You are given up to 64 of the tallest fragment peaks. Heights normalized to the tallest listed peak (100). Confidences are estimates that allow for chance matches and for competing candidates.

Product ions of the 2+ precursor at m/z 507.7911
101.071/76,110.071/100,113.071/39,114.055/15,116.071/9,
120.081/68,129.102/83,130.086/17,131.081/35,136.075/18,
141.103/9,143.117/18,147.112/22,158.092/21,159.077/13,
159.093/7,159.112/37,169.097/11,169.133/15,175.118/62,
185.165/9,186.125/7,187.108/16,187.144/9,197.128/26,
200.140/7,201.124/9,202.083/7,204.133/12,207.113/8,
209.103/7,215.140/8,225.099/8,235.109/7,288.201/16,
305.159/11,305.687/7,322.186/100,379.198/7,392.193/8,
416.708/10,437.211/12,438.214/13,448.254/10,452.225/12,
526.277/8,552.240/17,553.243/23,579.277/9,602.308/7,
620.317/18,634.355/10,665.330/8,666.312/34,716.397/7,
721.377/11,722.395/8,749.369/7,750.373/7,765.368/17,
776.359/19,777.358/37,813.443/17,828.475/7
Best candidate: SVFAHAVVGK
Probability: 0.90
PTMs: none | Formula: C47H75N13O12 | Theoretical neutral mass: 1013.5658 Da | Explained intensity: 30% | Bond coverage: 4 of 9 | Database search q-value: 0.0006
Annotation: 110.071 Imm-H, 120.081 Imm-F, 129.102 y1-H2O, 130.086 y1-NH3, 147.112 y1, 159.112 a2, 169.097 b2-H2O, 186.125 y2-H2O, 187.108 b2, 204.133 y2, 305.687 y6²⁺, 828.475 y8

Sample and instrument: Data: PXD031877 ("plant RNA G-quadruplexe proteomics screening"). Organism of origin: Arabidopsis thaliana. The sample: material: 7-day-old seedling lysate. The digest was prepared with trypsin. MS used: Q Exactive HF-X.